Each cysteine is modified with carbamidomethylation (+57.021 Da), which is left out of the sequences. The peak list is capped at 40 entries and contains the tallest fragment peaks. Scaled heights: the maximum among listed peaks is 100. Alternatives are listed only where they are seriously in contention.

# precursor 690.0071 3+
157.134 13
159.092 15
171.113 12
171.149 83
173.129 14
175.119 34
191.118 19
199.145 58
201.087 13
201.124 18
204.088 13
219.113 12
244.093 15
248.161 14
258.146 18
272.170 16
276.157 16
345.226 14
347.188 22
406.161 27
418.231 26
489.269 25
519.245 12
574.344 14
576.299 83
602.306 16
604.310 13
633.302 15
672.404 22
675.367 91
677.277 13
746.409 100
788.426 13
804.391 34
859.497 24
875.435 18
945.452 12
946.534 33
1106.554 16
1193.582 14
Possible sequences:
#1 VVYGGGAAEASCSLAVSAAAEK: very strong
Formula: C87H142N24O32S; Calculated mass: 2066.9943 Da; Mass error: +2.5 ppm; Share of listed intensity explained: 70%; Source protein: T-complex protein 1 subunit epsilon (101743807, A0A8R1WPM8); Residues: 419-440; Precursor neutral mass: 2066.999 Da
Fragment annotation: 171.113 internal AV; 171.149 a2; 173.129 internal SL-CO; 199.145 b2; 201.087 internal AE; 201.124 internal SL; 258.146 y2-H2O; 276.157 y2; 347.188 y3; 418.231 y4; 489.269 y5; 576.299 y6; 604.310 b7; 675.367 y7; 746.409 y8; 804.391 b9; 859.497 y9; 875.435 b10; 946.534 y10; 1106.554 y11; 1193.582 y12

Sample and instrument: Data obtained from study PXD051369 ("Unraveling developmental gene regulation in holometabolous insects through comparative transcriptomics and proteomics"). Sampled organism(s): Bombyx mori. Conditions of this sample: material: whole animal; time: egg, freshly laid (white); stage: egg. Proteins were cut into peptides with trypsin. Spectra were recorded on Orbitrap Exploris 480 using HCD fragmentation.